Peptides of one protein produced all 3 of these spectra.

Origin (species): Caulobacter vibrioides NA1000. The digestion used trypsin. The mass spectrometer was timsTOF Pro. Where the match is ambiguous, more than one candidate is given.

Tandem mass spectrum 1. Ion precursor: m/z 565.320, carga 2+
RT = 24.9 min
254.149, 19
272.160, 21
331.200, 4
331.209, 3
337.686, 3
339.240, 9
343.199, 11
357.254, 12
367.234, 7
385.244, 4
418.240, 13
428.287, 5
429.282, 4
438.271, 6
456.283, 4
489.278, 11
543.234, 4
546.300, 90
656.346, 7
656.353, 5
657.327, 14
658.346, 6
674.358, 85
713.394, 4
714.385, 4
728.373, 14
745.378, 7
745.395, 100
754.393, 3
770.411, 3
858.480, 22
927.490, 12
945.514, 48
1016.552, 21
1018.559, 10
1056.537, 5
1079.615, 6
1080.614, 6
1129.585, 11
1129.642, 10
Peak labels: 331.209 -> y3+ | 418.240 -> y4+ | 489.278 -> y5+ | 546.300 -> y6+ | 674.358 -> y7+ | 337.686 -> y7++ | 745.395 -> y8+ | 858.480 -> y9+ | 945.514 -> y10+ | 1016.552 -> y11+ | 272.160 -> b3+ | 385.244 -> b4+ | 456.283 -> b5+ | 656.346 -> y7-H2O+ | 657.327 -> y7-NH3+ | 728.373 -> y8-NH3+ | 927.490 -> y10-H2O+ | 254.149 -> b3-H2O+ | 367.234 -> b4-H2O+ | 438.271 -> b5-H2O+ | 428.287 -> a5+ | 343.199 -> internal-ASLA
Matches: {"LASLAQGASGVR": 0.99}

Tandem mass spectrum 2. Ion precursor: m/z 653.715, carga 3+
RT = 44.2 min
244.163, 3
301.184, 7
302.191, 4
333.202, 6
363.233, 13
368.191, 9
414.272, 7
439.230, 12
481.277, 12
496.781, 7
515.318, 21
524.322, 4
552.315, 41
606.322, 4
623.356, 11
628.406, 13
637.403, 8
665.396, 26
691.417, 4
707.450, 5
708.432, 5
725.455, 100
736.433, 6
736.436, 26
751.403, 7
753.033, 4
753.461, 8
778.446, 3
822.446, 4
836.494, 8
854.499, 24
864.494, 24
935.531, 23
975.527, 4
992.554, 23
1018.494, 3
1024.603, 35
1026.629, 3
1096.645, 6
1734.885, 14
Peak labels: 244.163 -> y2+ | 301.184 -> y3+ | 414.272 -> y4+ | 515.318 -> y5+ | 628.406 -> y6+ | 725.455 -> y7+ | 363.233 -> y7++ | 854.499 -> y8+ | 1024.603 -> y10+ | 481.277 -> b5+ | 552.315 -> b6+ | 665.396 -> b7+ | 736.436 -> b8+ | 864.494 -> b9+ | 935.531 -> b10+ | 992.554 -> b11+ | 707.450 -> y7-H2O+ | 708.432 -> y7-NH3+ | 836.494 -> y8-H2O+ | 975.527 -> b11-NH3+ | 524.322 -> a6+ | 637.403 -> a7+ | 368.191 -> internal-PAAQ | 439.230 -> internal-PAAQA
Matches: {"LPAAQALAQAGLEPLTLGPK": 0.99}

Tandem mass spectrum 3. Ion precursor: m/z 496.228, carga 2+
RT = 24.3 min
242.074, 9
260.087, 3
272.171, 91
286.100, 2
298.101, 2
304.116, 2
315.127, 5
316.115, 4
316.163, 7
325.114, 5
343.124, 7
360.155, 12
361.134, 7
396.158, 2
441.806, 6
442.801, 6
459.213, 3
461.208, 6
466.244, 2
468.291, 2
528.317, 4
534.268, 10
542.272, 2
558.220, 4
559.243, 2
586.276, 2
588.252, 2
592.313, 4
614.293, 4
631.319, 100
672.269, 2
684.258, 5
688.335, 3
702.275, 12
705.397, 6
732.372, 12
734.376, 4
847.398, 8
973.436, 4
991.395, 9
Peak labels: 272.171 -> y2+ | 534.268 -> y4+ | 631.319 -> y5+ | 316.163 -> y5++ | 732.372 -> y6+ | 847.398 -> y7+ | 260.087 -> b3+ | 361.134 -> b4+ | 614.293 -> y5-NH3+ | 242.074 -> b3-H2O+ | 343.124 -> b4-H2O+ | 702.275 -> b7-H2O+ | 304.116 -> internal-SDT | 360.155 -> internal-PFD
Matches: {"GSDTPFDPR": 0.99}

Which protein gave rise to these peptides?
Histidine ammonia-lyase (hutH, B8H2S1).

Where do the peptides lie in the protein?
LASLAQGASGVR (108-119), LPAAQALAQAGLEPLTLGPK (173-192), GSDTPFDPR (235-243).

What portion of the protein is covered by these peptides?
Coverage = 41/513 residues = 8%.